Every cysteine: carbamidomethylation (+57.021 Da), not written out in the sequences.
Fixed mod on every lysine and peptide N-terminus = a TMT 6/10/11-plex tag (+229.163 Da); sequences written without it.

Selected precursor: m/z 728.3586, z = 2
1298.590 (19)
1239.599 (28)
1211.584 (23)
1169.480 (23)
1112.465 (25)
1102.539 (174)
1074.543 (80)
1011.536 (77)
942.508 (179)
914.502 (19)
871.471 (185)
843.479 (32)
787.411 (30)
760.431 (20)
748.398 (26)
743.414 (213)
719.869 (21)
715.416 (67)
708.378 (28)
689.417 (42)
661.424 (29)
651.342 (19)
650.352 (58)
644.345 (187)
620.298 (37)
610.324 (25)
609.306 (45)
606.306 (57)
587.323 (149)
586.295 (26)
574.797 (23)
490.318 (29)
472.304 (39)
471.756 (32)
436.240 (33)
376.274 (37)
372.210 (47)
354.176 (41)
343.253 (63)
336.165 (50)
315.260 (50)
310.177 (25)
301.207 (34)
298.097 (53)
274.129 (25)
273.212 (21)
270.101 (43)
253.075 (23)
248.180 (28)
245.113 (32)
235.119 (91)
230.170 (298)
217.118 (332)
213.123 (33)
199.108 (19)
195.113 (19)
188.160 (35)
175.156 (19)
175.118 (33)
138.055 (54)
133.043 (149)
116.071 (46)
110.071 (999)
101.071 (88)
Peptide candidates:
- IEDGVQACHPT 0.99
PTMs: only the fixed ones; Molecular formula: C58[13C]4H99N16[15N]O21S; Precursor mass error: -0.0 ppm; Bonds covered: 8 of 10; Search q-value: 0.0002; Source protein: Fc gamma binding protein (FCGBP, A0A3Q2I7S8); Position in protein: 2138-2148; Species: Equus caballus; Measured neutral mass: 1454.703 Da; Specificity: one end was not made by the enzyme
Assigned peaks: 217.118 is y2, 354.176 is y3, 343.253 is b1, 587.323 is b3, 644.345 is b4, 743.414 is b5, 871.471 is b6, 942.508 is b7, 1102.539 is b8, 1239.599 is b9, 620.298 is b9^2, 199.108 is y2-H2O, 336.165 is y3-H2O, 315.260 is a1, 715.416 is a5, 843.479 is a6, 1074.543 is a8, 235.119 is int(HP), 270.101 is int(CH-CO), 298.097 is int(CH), 101.071 is imm. Q, 110.071 is imm. H, 133.043 is imm. C(cam), 230.170 is cleaved tag

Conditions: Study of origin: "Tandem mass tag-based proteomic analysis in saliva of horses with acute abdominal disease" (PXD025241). The sample was taken from Equus caballus. Enzyme used for proteolysis: trypsin. The instrument was Q Exactive Plus.